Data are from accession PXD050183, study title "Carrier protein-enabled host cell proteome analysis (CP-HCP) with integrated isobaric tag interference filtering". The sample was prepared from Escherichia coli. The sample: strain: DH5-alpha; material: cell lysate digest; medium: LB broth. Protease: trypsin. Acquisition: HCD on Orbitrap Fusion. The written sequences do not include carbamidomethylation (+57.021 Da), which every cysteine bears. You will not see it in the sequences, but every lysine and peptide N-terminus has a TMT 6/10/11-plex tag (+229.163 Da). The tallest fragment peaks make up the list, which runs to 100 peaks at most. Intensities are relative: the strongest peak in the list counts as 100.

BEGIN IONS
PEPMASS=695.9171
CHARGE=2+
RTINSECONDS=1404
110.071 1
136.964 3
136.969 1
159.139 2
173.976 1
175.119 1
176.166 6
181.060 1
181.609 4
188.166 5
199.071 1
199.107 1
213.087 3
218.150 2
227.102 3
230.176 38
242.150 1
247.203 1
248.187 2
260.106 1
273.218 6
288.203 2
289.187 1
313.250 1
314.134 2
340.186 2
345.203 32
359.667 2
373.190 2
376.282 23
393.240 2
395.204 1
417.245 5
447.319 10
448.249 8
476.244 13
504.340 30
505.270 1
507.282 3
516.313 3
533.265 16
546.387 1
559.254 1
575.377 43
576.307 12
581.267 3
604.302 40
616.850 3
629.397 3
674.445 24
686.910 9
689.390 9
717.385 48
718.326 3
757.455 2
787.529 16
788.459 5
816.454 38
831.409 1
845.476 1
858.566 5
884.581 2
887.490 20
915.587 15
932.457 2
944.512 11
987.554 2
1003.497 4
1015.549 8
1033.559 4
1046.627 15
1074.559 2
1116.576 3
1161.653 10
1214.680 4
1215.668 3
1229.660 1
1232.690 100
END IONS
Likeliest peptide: DMGALVAGAK (almost certain)
Modifications: only the fixed ones | Calculated mass: 1389.8056 Da | Precursor mass error: +10.1 ppm | Bonds covered: 9 of 9 | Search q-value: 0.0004 | Protein: Chaperone protein ClpB (clpB, P63285) | Residues: 241-250 | Measured neutral mass: 1389.820 Da | Specificity: one end was not made by the enzyme
Peak annotations: int. GAL (242.150); int. MGA (260.106); b1 (345.203); y1 (376.282); y2 (447.319); a2 (448.249); b2 (476.244); y3 (504.340); a3 (505.270); b3 (533.265); y4 (575.377); a4 (576.307); b4 (604.302); y5 (674.445); precursor-H2O++ (686.910); a5 (689.390); b5 (717.385); y6 (787.529); a6 (788.459); b6 (816.454); y7 (858.566); b7 (887.490); y8 (915.587); b8 (944.512); a9 (987.554); b9 (1015.549); y9 (1046.627)